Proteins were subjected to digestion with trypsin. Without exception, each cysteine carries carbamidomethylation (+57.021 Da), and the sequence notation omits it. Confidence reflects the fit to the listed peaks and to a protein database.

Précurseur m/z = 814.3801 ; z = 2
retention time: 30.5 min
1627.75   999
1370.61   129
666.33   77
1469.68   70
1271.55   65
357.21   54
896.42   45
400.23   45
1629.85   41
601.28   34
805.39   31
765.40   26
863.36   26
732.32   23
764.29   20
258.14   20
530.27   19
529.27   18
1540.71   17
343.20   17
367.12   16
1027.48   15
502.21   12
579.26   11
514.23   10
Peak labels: {"343.20": "y3", "400.23": "y4", "529.27": "y5", "666.33": "y6", "765.40": "y7", "896.42": "y8", "1027.48": "y9", "514.23": "y9^2", "1271.55": "y11", "1370.61": "y12", "1469.68": "y13", "1540.71": "y14", "258.14": "b3", "357.21": "b4", "601.28": "b6", "732.32": "b7", "863.36": "b8", "805.39": "precursor-H2O^2", "1627.75": "precursor"}
Match: SAVVDEMMVHEGPAR
Match probability: 99%
Mods: none
Molecular formula: C67H110N20O23S2
Monoisotopic mass: 1626.7494 Da
Precursor mass error: -2.3 ppm
Intensity explained: 94%
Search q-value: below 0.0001